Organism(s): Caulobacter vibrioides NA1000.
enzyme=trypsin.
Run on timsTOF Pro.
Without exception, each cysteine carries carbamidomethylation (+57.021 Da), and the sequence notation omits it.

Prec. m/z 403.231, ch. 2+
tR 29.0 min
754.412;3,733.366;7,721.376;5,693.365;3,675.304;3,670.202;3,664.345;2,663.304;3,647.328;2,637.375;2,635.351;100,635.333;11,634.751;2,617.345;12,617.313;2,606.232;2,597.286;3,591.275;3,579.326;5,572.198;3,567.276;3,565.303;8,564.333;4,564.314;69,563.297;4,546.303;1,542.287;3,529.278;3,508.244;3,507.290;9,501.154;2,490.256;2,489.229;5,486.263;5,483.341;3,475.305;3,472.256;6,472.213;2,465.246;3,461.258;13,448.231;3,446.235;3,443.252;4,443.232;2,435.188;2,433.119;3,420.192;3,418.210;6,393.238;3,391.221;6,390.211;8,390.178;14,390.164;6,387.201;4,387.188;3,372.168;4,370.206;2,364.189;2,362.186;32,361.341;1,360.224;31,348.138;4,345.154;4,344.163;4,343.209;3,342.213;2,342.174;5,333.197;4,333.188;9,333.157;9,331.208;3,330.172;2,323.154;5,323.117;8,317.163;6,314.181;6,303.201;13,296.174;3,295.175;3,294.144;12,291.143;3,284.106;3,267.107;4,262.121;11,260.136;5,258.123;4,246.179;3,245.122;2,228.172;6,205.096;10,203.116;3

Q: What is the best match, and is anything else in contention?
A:
1. GLAGFGGVK (0.99)

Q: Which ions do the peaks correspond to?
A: y7 = 635.351 | y6 = 564.314 | y4 = 360.224 | y3 = 303.201 | y5 = 507.290 | y2-H2O = 228.172 | y2 = 246.179 | b5 = 446.235 | y4-H2O = 342.213

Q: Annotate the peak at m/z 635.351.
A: Identity of m/z 635.351: y7 - the last 7 residues (AGFGGVK), charge 1+.

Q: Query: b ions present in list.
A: b5.